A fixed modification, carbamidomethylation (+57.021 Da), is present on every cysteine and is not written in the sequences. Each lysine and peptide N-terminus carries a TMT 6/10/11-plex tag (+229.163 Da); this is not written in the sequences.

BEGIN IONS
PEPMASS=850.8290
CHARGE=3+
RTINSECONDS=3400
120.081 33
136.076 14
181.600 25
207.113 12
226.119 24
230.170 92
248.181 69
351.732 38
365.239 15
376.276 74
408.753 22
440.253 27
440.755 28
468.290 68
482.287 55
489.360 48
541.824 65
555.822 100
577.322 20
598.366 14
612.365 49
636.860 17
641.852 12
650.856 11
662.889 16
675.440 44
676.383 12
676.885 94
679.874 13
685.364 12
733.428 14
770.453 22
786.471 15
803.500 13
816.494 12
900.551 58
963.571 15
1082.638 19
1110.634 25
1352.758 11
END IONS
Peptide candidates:
- KDNFFIELGQPQWLK	high
Elemental formula: C113[13C]12H191N24[15N]3O29
Error: +1.5 ppm
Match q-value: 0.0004
Taxon: Rattus norvegicus
Measured neutral mass: 2549.465 Da
Marked peaks:
ion	m/z
b5++	555.822
b7++	676.885
intact tag	230.170
y1+	376.276
y5+	900.551
b4++	482.287
b6++	612.365
y2+	489.360
y3+	675.440
b2++	351.732
imm F	120.081
b5+	1110.634
internal-QP	226.119
b3++	408.753
a5+	1082.638
y4-NH3+	786.471
b4+	963.571
b8++	733.428
y4+	803.500
b3+	816.494
b7+	1352.758

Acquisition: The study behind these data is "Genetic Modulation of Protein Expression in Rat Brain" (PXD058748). The sample was obtained from Rattus norvegicus. Conditions of this sample: material: whole brain. The enzyme used for digestion was trypsin. Tandem mass spectra were obtained on Orbitrap Fusion by means of HCD fragmentation.